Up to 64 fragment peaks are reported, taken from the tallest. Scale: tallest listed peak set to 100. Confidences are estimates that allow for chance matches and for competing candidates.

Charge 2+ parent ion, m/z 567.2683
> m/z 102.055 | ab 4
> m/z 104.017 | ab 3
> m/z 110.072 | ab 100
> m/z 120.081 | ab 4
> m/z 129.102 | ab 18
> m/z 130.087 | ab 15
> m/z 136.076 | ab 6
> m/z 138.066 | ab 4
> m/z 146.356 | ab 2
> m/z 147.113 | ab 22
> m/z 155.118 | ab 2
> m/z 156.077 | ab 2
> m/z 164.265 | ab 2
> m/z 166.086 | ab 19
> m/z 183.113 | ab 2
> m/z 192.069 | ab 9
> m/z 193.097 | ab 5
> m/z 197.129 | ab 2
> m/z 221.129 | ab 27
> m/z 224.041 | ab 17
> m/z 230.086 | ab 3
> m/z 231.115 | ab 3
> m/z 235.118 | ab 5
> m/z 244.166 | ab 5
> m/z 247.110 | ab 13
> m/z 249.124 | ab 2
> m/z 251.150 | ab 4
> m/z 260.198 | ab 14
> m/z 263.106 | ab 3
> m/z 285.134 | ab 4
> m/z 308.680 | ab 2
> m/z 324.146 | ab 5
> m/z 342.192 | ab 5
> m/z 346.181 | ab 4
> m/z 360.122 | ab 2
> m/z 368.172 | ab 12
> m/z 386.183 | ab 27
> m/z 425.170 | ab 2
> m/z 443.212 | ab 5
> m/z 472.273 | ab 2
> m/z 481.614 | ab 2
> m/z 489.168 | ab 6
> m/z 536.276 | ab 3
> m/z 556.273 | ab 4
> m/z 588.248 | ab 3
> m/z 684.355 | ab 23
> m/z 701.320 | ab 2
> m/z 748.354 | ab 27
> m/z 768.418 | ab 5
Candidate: TFHPDM(ox)EIK (99%)
Modified residues: oxidation on M6
Formula: C50H76N12O16S
Share of listed intensity explained: 70%
Backbone bonds with an ion: 5 of 8
Protein match: Large ribosomal subunit protein uL6 (rplF, P46898)
Organism: Bacillus subtilis
Observed mass: 1132.522 Da
Order taken from the database: T1-F2, P4-D5, M6-E7
Ions assigned:
* 102.055 = imm E
* 110.072 = imm H
* 120.081 = imm F
* 129.102 = y1-H2O
* 130.087 = y1-NH3
* 147.113 = y1
* 221.129 = a2
* 231.115 = b2-H2O
* 235.118 = internal HP
* 249.124 = b2
* 260.198 = y2
* 285.134 = internal FH
* 360.122 = internal PDM(ox)
* 368.172 = b3-H2O
* 386.183 = b3
* 443.212 = y7++
* 489.168 = internal PDM(ox)E
* 536.276 = y4
* 684.355 = y6-CH4SO
* 748.354 = y6

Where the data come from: Derived from Bacillus subtilis subsp. subtilis str. 168. Sample details: strain: 168. Digested with trypsin. Measured on Q Exactive.